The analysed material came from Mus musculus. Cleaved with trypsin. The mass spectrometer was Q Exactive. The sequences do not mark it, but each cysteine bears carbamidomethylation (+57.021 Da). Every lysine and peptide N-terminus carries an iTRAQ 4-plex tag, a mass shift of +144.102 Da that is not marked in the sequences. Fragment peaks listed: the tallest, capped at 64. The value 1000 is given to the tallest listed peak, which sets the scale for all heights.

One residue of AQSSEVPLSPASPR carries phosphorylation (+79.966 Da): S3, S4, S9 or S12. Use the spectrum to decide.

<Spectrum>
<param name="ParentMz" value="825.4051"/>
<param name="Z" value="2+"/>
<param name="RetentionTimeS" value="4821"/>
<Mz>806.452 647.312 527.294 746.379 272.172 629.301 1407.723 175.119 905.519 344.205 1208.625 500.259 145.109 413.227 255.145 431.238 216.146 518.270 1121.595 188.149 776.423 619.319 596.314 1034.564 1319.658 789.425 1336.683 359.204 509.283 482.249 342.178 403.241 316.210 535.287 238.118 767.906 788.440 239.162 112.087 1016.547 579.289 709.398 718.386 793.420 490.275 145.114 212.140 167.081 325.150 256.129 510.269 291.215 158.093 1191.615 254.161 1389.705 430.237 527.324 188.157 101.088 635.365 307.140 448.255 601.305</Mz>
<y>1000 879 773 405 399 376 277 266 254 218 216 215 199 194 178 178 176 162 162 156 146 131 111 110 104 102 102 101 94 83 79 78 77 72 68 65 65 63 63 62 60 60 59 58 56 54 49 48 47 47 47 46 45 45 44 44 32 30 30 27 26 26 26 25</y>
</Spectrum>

Modification site S9, peptide AQSSEVPLS[Phospho]PASPR. The fragment evidence, y3 at 359.204, y4 at 430.237 and y5 at 527.294, agrees with S9 but not with S12. b5 at 647.312 and b6 at 746.379 will fit S9 but will not fit S4. When tested against b3 at 431.238, b5 at 647.312 and b6 at 746.379, the placement at S9 holds and the placement at S3 does not.

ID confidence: 99%
Annotated peaks:
112.087,imm. R-NH3
145.109,intact tag
158.093,y1-NH3
175.119,y1
188.149,a1
216.146,b1
238.118,int PAS-H2O
254.161,y2-H2O
255.145,y2-NH3
256.129,int PAS
272.172,y2
316.210,a2
342.178,y3-NH3
344.205,b2
359.204,y3
403.241,a3
413.227,b3-H2O
430.237,y4
431.238,b3
490.275,a4
500.259,b4-H2O
509.283,y5-H2O
510.269,y5-NH3
518.270,b4
527.294,y5
596.314,y6-H3PO4
619.319,a5
629.301,b5-H2O
647.312,b5
709.398,y7-H3PO4
718.386,a6
746.379,b6
776.423,parent-H3PO4 2+
806.452,y8-H3PO4
905.519,y9-H3PO4
1034.564,y10-H3PO4
1121.595,y11-H3PO4
1208.625,y12-H3PO4
1336.683,y13-H3PO4